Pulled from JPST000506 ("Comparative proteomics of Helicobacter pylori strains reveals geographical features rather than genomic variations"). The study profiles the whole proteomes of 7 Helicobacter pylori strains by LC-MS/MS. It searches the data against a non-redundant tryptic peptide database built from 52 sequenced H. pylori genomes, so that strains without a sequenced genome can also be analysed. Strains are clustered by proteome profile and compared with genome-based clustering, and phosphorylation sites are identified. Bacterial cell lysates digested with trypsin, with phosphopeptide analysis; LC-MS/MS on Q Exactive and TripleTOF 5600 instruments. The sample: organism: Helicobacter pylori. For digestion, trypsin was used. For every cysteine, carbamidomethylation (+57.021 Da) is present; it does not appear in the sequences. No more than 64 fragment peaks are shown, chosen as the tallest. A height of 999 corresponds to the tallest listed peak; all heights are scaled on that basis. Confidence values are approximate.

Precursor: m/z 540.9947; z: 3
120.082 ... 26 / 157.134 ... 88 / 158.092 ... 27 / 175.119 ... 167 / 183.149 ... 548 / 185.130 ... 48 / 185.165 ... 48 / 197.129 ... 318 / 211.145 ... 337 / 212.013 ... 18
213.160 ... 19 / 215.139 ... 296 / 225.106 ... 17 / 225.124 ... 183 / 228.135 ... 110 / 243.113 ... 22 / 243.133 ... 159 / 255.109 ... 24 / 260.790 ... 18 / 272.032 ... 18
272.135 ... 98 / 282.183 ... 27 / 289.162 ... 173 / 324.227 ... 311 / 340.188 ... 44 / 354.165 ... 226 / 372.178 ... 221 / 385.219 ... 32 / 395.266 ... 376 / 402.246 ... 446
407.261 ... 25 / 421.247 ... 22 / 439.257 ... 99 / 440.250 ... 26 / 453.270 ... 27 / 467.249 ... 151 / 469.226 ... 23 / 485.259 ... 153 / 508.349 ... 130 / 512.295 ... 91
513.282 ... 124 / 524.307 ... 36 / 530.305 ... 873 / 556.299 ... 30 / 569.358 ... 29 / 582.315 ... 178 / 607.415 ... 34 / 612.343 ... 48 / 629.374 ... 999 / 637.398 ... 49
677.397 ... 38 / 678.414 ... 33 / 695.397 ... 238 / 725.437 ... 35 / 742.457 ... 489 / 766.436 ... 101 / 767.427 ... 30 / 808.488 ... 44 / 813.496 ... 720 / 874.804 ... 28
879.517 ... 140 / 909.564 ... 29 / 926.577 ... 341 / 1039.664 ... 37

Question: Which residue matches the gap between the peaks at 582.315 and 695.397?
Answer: The match is leucine or isoleucine (L/I): gap 113.082, residue mass 113.084.

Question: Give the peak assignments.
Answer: 175.119 is y1 +R | 289.162 is y2 +N | 402.246 is y3 +L | 530.305 is y4 +Q | 629.374 is y5 +V | 742.457 is y6 +L | 813.496 is y7 +A | 926.577 is y8 +I | 1039.664 is y9 +I | 243.133 is b2 +EL | 372.178 is b3 +E | 485.259 is b4 +I | 582.315 is b5 +P | 695.397 is b6 +I | 808.488 is b7 +I | 879.517 is b8 +A | 158.092 is y1-NH3 | 272.135 is y2-NH3 | 385.219 is y3-NH3 | 512.295 is y4-H2O | 513.282 is y4-NH3 | 612.343 is y5-NH3 | 725.437 is y6-NH3 | 225.124 is b2-H2O | 354.165 is b3-H2O | 467.249 is b4-H2O | 215.139 is a2 | 157.134 is int. IA-CO | 183.149 is int. IP-CO | 185.130 is int. IA | 185.165 is int. LV-CO | 211.145 is int. IP | 213.160 is int. LV | 228.135 is int. VQ | 324.227 is int. IPI | 340.188 is int. EIP | 395.266 is int. PIIA | 453.270 is int. LEIP | 508.349 is int. PIIAL | 607.415 is int. PIIALV

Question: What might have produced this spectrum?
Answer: ELEIPIIALVQLNR
ID confidence: 99%